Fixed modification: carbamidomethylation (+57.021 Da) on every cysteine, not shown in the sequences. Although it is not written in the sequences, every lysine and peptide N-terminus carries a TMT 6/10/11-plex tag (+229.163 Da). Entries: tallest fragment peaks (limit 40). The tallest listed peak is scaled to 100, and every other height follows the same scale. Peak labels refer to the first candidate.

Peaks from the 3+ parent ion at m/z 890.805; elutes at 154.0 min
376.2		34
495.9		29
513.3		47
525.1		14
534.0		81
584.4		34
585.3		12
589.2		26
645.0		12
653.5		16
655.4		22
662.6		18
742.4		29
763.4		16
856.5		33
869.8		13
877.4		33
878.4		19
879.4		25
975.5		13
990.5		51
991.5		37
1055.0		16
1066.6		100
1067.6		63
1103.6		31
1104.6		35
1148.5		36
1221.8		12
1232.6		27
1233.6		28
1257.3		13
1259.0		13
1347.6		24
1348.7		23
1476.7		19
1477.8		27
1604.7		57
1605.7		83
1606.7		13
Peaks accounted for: 376.2 = y1 +K, 513.3 = y2 +H, 584.4 = y3 +A, 655.4 = y4 +A, 742.4 = y5 +S, 856.5 = y6 +N, 1066.6 = y8 +PL, 534.0 = y8²⁺, 662.6 = y10²⁺ +EQ, 763.4 = b4, 877.4 = b5 +N, 990.5 = b6 +I, 495.9 = b6²⁺, 1103.6 = b7 +L, 1232.6 = b8 +E, 1347.6 = b9 +D, 1476.7 = b10 +E, 1604.7 = b11 +Q, 1148.5 = b18²⁺, 653.5 = y10-H2O²⁺, 585.3 = y3+i, 878.4 = b5+i, 991.5 = b6+i, 1067.6 = y8+i, 1348.7 = b9+i
Candidates, best first:
1. PCYLNILEDEQPLNSAAHK (confidence 99%)
Modifications: only the fixed ones
Share of listed intensity explained: 72%
Bonds covered: 14 of 18
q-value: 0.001
Species: Homo sapiens
Order taken from the database: P1-L4, P12-L13

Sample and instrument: Material from Homo sapiens was analysed. Digestion was done with trypsin. Run on Orbitrap Fusion Lumos, fragmented with CID. The fragment scans are low resolution (about ±0.5 m/z).